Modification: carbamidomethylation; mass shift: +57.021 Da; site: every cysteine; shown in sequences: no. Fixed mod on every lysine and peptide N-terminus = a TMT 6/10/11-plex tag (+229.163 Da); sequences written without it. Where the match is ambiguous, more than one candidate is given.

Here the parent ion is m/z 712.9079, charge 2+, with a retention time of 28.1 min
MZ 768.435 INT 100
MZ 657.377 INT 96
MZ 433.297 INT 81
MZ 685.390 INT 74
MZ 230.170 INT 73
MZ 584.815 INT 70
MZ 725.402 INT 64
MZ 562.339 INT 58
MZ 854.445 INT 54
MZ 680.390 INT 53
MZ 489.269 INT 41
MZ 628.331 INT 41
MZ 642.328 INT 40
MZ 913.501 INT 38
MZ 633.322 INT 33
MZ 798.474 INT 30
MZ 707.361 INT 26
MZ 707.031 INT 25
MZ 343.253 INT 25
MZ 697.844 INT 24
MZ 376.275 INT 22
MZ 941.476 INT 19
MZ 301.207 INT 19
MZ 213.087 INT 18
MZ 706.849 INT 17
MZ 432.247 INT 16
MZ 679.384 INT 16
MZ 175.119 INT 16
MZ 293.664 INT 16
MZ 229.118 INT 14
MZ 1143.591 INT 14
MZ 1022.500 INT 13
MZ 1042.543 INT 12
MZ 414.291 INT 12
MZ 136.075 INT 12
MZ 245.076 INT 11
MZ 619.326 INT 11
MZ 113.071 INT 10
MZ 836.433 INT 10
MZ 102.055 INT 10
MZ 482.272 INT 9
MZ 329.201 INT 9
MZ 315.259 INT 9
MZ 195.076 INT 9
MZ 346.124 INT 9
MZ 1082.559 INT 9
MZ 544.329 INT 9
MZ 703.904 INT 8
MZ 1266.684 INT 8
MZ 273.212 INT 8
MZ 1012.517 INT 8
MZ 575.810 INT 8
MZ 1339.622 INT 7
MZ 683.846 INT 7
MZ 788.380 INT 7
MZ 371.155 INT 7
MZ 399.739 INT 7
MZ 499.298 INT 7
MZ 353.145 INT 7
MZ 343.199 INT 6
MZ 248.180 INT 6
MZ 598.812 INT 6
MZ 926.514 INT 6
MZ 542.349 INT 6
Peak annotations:
175.119 → y1
499.298 → y4
768.435 → y7
1082.559 → y11
343.253 → b1
414.291 → b2
542.349 → b4
657.377 → b5
926.514 → b8
482.272 → y4-NH3
315.259 → a1
703.904 → p-H2O++
230.170 → tag ion
Best candidate: LAGADPTAPLNR
Probability correct: 99%
Alternatives: n/a
Elemental formula: C59[13C]4H106N17[15N]O19 | Calculated mass: 1423.7986 Da | Mass error: +1.8 ppm | Intensity explained: 25% | Bond coverage: 6 of 11 | Species: Oceanidesulfovibrio marinus | Neutral mass: 1423.801 Da

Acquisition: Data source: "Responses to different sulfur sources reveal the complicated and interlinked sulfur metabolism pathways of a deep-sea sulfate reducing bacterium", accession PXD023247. Sample from Oceanidesulfovibrio marinus. Sample details: run type: fraction series; strain: CS1; material: cells. Cleavage enzyme: trypsin. MS2 spectra: HCD, acquired on Q Exactive Plus.